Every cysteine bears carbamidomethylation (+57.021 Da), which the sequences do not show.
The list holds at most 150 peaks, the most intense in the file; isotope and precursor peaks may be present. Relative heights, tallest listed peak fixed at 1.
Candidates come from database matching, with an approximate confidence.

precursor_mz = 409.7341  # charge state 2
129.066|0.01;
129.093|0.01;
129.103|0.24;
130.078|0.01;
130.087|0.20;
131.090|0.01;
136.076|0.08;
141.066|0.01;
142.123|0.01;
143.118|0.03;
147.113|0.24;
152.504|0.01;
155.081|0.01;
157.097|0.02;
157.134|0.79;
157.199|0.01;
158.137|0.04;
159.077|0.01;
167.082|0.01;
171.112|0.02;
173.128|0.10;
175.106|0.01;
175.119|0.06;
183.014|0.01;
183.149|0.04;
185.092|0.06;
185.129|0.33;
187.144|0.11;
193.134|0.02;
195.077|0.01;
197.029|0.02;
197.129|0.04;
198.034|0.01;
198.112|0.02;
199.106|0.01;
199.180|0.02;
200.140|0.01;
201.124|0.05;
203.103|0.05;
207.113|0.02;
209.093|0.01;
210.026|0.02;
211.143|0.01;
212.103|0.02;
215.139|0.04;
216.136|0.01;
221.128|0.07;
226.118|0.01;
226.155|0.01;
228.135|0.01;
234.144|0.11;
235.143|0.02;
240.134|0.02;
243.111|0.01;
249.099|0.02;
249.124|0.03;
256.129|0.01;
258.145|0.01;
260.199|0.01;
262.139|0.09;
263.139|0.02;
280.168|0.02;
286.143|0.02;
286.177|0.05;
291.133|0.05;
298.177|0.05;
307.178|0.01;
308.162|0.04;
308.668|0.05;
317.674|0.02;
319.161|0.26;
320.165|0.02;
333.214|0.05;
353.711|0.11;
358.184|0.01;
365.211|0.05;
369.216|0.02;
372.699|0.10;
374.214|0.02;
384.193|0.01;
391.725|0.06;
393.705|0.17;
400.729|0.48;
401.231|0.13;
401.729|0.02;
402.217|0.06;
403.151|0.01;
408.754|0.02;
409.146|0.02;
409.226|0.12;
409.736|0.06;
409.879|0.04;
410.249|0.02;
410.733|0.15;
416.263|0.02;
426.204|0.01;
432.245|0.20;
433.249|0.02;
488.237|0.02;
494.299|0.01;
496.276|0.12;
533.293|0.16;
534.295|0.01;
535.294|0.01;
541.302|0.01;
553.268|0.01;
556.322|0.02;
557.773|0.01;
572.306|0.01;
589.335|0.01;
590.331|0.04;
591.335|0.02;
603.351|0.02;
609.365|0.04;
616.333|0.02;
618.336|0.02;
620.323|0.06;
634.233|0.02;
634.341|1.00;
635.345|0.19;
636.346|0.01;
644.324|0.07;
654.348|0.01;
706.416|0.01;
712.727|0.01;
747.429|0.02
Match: ALTTLGDK, probability 99%
Modified residues: none | Molecular formula: C35H63N9O13 | Calculated monoisotopic mass: 817.4545 Da | Share of listed intensity explained: 65% | Bond coverage: 7 of 7 | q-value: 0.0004 | Protein's organism: Dictyostelium discoideum | Measured neutral mass: 817.454 Da | Order not shown by the fragments: none
Marked peaks: 634.341 -> y6, 157.134 -> a2, 400.729 -> parent-H2O++, 185.129 -> b2, 319.161 -> y3, 147.113 -> y1, 129.103 -> y1-H2O, 130.087 -> y1-NH3, 432.245 -> y4, 635.345 -> y6 isotope, 533.293 -> y5, 401.231 -> parent-H2O++ isotope, 187.144 -> int. LT-CO, 262.139 -> y2, 185.092 -> int. TT-H2O, 409.736 -> parent++, 365.211 -> y7-H2O++, 308.668 -> y6-H2O++, 203.103 -> int. TT, 286.177 -> b3, 158.137 -> a2 isotope, 215.139 -> int. LT, 197.129 -> int. LT-H2O, 143.118 -> int. LG-CO, 747.429 -> y7, 374.214 -> y7++, 317.674 -> y6++, 171.112 -> int. LG, 433.249 -> y4 isotope, 369.216 -> b4-H2O, 320.165 -> y3 isotope, 616.333 -> y6-H2O, 654.348 -> b7-H2O, 636.346 -> y6 2nd isotope, 131.090 -> y1-NH3 isotope, 534.295 -> y5 isotope, 258.145 -> y5-H2O++, 175.106 -> int. TT-CO

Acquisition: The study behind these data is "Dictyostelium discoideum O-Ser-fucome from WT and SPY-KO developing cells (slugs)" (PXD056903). Organism(s): Dictyostelium discoideum. Sample conditions: strain: AX3; genotype: wild type; treatment: immunoprecipitation with anti-O-Ser-fucose antibody; extract: anti-FOS immunoprecipitate. Peptides were produced with trypsin as the protease. MS instrument: Q Exactive Plus | fragmentation: HCD.